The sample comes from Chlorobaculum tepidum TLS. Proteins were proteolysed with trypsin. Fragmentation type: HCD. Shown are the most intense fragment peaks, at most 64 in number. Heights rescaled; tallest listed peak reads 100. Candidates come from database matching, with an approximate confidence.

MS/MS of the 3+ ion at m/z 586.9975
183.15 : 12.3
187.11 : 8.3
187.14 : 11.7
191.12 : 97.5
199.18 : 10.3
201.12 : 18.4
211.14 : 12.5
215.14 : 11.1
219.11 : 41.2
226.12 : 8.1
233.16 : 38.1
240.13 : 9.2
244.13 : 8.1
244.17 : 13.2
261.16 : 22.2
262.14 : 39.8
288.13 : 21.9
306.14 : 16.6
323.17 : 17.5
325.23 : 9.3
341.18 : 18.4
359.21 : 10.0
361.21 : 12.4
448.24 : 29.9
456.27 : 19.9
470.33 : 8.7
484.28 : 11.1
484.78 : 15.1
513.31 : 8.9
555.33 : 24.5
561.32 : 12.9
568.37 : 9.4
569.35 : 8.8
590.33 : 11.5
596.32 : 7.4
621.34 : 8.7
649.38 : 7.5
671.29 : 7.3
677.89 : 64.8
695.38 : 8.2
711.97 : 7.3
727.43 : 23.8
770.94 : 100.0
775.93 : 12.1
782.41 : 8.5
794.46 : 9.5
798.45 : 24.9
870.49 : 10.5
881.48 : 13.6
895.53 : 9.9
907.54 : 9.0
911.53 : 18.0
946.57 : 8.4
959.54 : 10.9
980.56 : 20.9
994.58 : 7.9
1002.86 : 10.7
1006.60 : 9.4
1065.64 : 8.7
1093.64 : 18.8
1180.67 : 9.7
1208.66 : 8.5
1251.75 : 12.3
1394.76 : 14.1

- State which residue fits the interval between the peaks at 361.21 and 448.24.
  Subtraction gives 87.03, which matches the residue mass of serine (S) (87.03).

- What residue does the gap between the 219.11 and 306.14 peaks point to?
  The difference is 87.03, which corresponds to serine (S), residue mass 87.03.

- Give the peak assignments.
  262.14 y2 +DK
361.21 y3 +V
448.24 y4 +S
561.32 y5 +I
649.38 y12++
677.89 y13++ +G
727.43 y14++ +V
770.94 y15++ +S
219.11 b2 +AF
306.14 b3 +S
244.13 y2-H2O
288.13 b3-H2O
191.12 a2
187.11 int SV
201.12 int IS

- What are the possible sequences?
  * AFSVGLRPGDVVISVDK - 99%